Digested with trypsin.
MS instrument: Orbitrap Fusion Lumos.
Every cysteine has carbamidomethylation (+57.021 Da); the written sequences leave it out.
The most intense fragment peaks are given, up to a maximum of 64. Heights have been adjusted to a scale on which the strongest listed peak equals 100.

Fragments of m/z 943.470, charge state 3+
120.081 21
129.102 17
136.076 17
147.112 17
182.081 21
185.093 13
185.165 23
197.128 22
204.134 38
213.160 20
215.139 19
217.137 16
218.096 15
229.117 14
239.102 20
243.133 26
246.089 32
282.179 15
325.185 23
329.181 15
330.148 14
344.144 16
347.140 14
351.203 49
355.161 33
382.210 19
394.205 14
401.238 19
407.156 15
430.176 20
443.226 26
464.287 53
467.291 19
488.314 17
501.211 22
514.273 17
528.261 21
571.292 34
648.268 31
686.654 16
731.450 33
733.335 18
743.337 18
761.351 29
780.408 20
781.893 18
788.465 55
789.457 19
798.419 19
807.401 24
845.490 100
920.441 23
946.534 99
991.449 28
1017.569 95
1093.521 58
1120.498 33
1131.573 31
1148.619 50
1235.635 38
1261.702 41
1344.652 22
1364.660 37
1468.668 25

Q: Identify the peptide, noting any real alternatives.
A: NMTTAEIETFGSDAVIMATGGPGIIFGK (confident)

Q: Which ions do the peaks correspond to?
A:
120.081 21 imm F
129.102 17 y(1)-H2O
136.076 17 ?
147.112 17 y(1)
182.081 21 ?
185.093 13 ?
185.165 23 int(VI-CO)
197.128 22 ?
204.134 38 y(2)
213.160 20 int(VI)
215.139 19 int(EI-CO)
217.137 16 ?
218.096 15 a(2)
229.117 14 ?
239.102 20 ?
243.133 26 int(EI)
246.089 32 b(2)
282.179 15 ?
325.185 23 int(GPGI)
329.181 15 ?
330.148 14 ?
344.144 16 ?
347.140 14 b(3)
351.203 49 y(3)
355.161 33 ?
382.210 19 ?
394.205 14 ?
401.238 19 ?
407.156 15 int(FGSD)
430.176 20 b(4)-H2O
443.226 26 ?
464.287 53 y(4)
467.291 19 ?
488.314 17 ?
501.211 22 b(5)-H2O
514.273 17 ?
528.261 21 ?
571.292 34 ?
648.268 31 b(6)
686.654 16 ?
731.450 33 y(7)
733.335 18 ?
743.337 18 b(7)-H2O
761.351 29 b(7)
780.408 20 ?
781.893 18 ?
788.465 55 y(8)
789.457 19 ?
798.419 19 ?
807.401 24 ?
845.490 100 y(9)
920.441 23 ?
946.534 99 y(10)
991.449 28 b(9)
1017.569 95 y(11)
1093.521 58 ?
1120.498 33 b(10)-H2O
1131.573 31 y(12)-NH3
1148.619 50 y(12)
1235.635 38 ?
1261.702 41 y(13)
1344.652 22 ?
1364.660 37 ?
1468.668 25 ?

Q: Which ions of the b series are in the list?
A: b2, b3, b6, b7 and b9.

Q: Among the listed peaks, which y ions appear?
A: y1, y2, y3, y4, y7, y8, y9, y10, y11, y12 and y13.

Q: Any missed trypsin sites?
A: It has none.